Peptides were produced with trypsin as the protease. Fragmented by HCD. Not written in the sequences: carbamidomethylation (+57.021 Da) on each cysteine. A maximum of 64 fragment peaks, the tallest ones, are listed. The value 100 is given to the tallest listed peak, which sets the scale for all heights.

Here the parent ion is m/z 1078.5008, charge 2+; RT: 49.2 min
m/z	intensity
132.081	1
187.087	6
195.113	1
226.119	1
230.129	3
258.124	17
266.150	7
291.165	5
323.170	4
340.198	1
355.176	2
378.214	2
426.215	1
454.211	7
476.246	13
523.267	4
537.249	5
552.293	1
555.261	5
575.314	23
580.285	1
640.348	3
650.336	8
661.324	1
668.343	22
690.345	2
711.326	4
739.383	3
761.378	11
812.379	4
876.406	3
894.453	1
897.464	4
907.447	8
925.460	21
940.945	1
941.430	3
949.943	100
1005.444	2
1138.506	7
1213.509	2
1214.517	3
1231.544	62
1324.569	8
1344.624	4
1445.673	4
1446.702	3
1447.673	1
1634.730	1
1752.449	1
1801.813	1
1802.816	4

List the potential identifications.
AWPPAGMTIPEEDADVGQGSK
Match probability: 0.99

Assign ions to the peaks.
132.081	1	none
187.087	6	none
195.113	1	int. PP
226.119	1	int. PAG
230.129	3	a2
258.124	17	b2
266.150	7	int. PPA
291.165	5	y3
323.170	4	int. PPAG
340.198	1	none
355.176	2	b3
378.214	2	none
426.215	1	none
454.211	7	int. PPAGM
476.246	13	y5
523.267	4	b5
537.249	5	none
552.293	1	a6
555.261	5	int. PPAGMT
575.314	23	y6
580.285	1	b6
640.348	3	none
650.336	8	none
661.324	1	none
668.343	22	none
690.345	2	y7
711.326	4	b7
739.383	3	none
761.378	11	y8
812.379	4	b8
876.406	3	y9
894.453	1	none
897.464	4	a9
907.447	8	b9-H2O
925.460	21	b9
940.945	1	y19-H2O^2
941.430	3	y19-NH3^2
949.943	100	y19^2
1005.444	2	y10
1138.506	7	none
1213.509	2	none
1214.517	3	y12-NH3
1231.544	62	y12
1324.569	8	none
1344.624	4	y13
1445.673	4	y14
1446.702	3	none
1447.673	1	none
1634.730	1	none
1752.449	1	none
1801.813	1	y18
1802.816	4	none

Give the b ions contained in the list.
b2, b3, b5, b6, b7, b8 and b9.

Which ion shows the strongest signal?
At m/z 949.943: y19^2, corresponding to the last 19 residues (PPAGMTIPEEDADVGQGSK), charge 2+.

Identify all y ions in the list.
y3, y5, y6, y7, y8, y9, y10, y12, y13, y14, y18 and y19.

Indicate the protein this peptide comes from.
Aryl hydrocarbon receptor nuclear translocator 2 (ARNT2, Q9HBZ2), residues 288 to 308.